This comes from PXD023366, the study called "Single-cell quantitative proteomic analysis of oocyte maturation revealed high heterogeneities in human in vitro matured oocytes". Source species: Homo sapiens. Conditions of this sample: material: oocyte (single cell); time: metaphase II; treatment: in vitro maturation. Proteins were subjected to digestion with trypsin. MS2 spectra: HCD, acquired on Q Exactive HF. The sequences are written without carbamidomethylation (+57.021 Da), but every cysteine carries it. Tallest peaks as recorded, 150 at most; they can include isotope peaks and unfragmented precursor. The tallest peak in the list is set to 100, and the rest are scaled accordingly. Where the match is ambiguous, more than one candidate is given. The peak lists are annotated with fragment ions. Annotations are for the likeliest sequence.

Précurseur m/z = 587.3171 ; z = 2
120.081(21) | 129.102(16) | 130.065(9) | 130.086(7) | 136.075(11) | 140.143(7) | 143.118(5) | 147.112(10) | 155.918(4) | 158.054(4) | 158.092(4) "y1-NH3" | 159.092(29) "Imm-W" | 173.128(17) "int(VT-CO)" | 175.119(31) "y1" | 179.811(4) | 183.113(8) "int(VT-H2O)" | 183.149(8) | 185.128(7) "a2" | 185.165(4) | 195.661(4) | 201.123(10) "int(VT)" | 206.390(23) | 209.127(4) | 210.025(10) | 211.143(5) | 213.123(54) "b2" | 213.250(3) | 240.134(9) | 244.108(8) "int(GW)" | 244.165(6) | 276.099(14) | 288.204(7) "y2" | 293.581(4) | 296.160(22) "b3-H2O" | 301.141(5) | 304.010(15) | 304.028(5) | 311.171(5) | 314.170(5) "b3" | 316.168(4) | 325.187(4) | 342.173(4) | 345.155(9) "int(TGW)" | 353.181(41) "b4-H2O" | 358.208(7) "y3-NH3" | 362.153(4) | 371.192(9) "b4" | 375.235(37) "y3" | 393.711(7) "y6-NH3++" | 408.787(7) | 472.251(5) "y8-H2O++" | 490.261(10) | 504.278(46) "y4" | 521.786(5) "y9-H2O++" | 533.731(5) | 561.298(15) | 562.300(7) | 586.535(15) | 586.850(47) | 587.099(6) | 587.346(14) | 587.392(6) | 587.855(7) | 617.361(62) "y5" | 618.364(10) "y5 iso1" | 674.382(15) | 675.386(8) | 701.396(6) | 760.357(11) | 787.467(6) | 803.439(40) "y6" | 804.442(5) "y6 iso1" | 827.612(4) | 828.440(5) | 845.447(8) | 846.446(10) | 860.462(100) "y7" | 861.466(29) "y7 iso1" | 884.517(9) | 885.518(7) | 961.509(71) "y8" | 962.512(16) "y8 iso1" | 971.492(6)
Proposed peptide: (ac)-AVTGWLESLR
Estimated confidence: 99%
Close rivals: n/a
Theoretical neutral mass: 1172.6190 Da | Error: +0.6 ppm | Backbone bonds with an ion: 8 of 9 | Neutral mass: 1172.620 Da | Residues whose order the peaks leave open: A1-V2